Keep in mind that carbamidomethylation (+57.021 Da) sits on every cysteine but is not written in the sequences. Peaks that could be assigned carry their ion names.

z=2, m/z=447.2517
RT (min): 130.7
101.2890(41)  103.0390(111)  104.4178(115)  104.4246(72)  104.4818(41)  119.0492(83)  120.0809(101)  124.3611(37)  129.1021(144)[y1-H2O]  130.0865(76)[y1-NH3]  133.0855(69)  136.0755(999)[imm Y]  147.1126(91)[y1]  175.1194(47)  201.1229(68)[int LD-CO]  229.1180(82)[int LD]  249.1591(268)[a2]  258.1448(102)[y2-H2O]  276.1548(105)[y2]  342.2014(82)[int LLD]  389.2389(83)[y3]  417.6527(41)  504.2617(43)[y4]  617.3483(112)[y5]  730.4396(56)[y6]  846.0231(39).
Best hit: YLLDIEK
Confidence: confident
Close rivals: none in contention
Mods: none | Elemental formula: C42H68N8O13 | Precursor error: -1.9 ppm | Protein match: DEAD/DEAH box helicase (L490_3800, A0ABR4RAI9) | Residues: 374-380 | Species: Bordetella bronchiseptica | Order not fixed by the main ion series: none

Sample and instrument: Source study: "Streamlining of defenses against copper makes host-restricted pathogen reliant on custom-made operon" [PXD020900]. Sampled organism(s): Bordetella bronchiseptica. Sample conditions: material: cells; medium: Stainer-Scholte medium. Digestion of the proteins employed trypsin. The data come from Q Exactive.